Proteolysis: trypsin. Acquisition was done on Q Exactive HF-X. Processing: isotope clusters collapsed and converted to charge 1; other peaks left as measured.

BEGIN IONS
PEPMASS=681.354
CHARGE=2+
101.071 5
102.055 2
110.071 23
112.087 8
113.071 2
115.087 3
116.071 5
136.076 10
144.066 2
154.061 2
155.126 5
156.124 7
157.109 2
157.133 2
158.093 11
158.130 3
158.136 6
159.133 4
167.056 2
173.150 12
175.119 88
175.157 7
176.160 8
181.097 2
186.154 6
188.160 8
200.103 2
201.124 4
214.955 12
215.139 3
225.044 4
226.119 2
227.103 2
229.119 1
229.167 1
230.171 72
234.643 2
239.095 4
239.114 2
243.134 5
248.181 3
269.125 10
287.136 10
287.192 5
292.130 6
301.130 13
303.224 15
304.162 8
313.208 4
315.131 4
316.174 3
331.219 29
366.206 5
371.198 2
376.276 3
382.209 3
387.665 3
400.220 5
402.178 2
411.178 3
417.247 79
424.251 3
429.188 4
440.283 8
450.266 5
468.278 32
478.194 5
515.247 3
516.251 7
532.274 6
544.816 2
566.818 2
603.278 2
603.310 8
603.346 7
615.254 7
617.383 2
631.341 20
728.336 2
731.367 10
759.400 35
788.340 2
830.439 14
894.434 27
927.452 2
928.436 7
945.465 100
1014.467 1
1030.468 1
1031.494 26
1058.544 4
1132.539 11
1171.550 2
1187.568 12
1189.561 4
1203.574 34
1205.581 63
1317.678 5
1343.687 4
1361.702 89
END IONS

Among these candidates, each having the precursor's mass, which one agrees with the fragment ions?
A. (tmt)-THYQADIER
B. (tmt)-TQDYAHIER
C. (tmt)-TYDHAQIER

A ((tmt)-THYQADIER).

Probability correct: 0.99
Peak identities: {"175.119": "y1", "304.162": "y2", "417.247": "y3", "532.274": "y4", "603.310": "y5", "731.367": "y6", "894.434": "y7", "1031.494": "y8", "516.251": "y8++", "331.219": "b1", "468.278": "b2", "631.341": "b3", "759.400": "b4", "830.439": "b5", "945.465": "b6", "1058.544": "b7", "157.109": "y1-H2O", "158.093": "y1-NH3", "287.136": "y2-NH3", "400.220": "y3-NH3", "515.247": "y4-NH3", "1014.467": "y8-NH3", "450.266": "b2-H2O", "371.198": "b4-H2O++", "927.452": "b6-H2O", "928.436": "b6-NH3", "303.224": "a1", "440.283": "a2", "603.346": "a3", "1361.702": "parent", "200.103": "QA internal", "201.124": "DI-CO internal", "215.139": "IE-CO internal", "229.119": "DI internal", "243.134": "IE internal", "292.130": "YQ internal", "301.130": "HY internal", "315.131": "QAD internal", "429.188": "HYQ internal", "478.194": "YQAD internal", "101.071": "imm. Q", "102.055": "imm. E", "110.071": "imm. H", "112.087": "imm. R-NH3", "136.076": "imm. Y", "230.171": "cleaved tag"}